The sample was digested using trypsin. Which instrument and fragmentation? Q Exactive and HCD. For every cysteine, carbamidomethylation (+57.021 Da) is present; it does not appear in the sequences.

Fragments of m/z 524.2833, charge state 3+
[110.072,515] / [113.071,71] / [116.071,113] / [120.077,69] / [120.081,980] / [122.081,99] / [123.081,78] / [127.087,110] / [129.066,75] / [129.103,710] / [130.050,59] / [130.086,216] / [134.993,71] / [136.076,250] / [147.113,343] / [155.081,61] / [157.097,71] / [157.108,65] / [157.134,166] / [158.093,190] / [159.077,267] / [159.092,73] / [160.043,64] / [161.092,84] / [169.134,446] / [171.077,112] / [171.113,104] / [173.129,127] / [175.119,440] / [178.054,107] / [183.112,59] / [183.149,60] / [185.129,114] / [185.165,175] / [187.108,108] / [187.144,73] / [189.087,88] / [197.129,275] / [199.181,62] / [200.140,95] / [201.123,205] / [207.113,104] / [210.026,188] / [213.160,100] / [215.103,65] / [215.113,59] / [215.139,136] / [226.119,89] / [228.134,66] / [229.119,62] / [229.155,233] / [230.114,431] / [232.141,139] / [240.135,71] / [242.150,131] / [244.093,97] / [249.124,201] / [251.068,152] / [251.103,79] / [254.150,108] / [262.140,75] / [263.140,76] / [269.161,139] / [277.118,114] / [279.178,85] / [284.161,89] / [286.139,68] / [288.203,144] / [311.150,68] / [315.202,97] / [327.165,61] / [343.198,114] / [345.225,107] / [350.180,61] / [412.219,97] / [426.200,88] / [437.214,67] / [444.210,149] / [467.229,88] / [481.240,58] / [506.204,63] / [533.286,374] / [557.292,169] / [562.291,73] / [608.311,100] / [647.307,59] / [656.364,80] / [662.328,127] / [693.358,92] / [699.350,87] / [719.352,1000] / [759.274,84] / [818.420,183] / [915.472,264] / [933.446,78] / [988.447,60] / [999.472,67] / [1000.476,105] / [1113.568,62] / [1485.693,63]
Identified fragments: 175.119 y1, 232.141 y2, 345.225 y3, 533.286 y5, 662.328 y6, 719.352 y7, 818.420 y8, 915.472 y9, 159.077 b2, 230.114 b3, 343.198 b4, 557.292 b6, 656.364 b7, 157.108 y1-H2O, 158.093 y1-NH3, 215.113 y2-NH3, 315.202 a4, 242.150 internal-GAI, 244.093 internal-GEG, 254.150 internal-PVG, 286.139 internal-VGE
Best hit: TGAIVDVPVGEGMLGR
Chance of being right: 0.99
Close rivals: none close
Molecular formula: C67H115N19O22S; Precursor mass error: +6.1 ppm; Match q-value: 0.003; Precursor neutral mass: 1569.828 Da; Residues whose order the peaks leave open: T1-G2, V5-D6, G12-M13